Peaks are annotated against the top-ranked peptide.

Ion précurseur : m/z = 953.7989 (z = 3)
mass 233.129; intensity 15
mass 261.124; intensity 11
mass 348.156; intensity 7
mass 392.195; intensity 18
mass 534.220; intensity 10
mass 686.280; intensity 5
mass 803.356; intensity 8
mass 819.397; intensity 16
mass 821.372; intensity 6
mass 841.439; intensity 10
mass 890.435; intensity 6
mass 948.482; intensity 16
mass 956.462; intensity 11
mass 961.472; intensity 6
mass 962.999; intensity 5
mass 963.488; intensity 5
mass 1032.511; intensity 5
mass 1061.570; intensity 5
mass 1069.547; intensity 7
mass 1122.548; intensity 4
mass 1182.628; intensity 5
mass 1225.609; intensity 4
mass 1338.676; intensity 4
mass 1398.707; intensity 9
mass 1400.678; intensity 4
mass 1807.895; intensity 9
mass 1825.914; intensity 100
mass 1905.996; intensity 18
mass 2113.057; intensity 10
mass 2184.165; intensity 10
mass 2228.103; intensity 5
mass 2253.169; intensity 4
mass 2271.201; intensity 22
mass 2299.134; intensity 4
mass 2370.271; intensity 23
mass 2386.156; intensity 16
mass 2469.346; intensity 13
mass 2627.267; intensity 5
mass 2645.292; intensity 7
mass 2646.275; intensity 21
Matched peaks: 392.20 (y3), 841.44 (y7), 956.46 (y8), 1069.55 (y9), 1182.63 (y10), 1398.71 (y12), 1825.91 (y17), 963.00 (y18^2), 2113.06 (y20), 2228.10 (y21), 2299.13 (y22), 2386.16 (y23), 2646.28 (y25), 1807.90 (y17-H2O), 1225.61 (b24-H2O^2), 233.13 (int PY-CO), 261.12 (int PY), 348.16 (int PYS), 534.22 (int PYSAD)
Top candidate: NVPYSADSTVPSATASELIDHALQMNK (almost certain, 99%)
Modified residues: none
Monoisotopic mass: 2858.3756 Da
Explained intensity: 59%
Bond coverage: 13 of 26
From protein: Glycerol-3-phosphate acyltransferase (plsB, A0A7H8UAJ0)
Residues: 558-584
Stretches of unproven order: N1-V2, P3-Y4, S8-T9, P11-A15, S16-E17, H21-Q24, M25-K27

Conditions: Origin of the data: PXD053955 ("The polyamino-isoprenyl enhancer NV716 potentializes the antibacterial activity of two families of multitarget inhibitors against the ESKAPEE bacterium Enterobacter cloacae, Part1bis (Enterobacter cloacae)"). The material is from Enterobacter cloacae. The digestion used trypsin. MS instrument: Q Exactive Plus. Charge deconvolution was applied to those fragments whose charge was readable.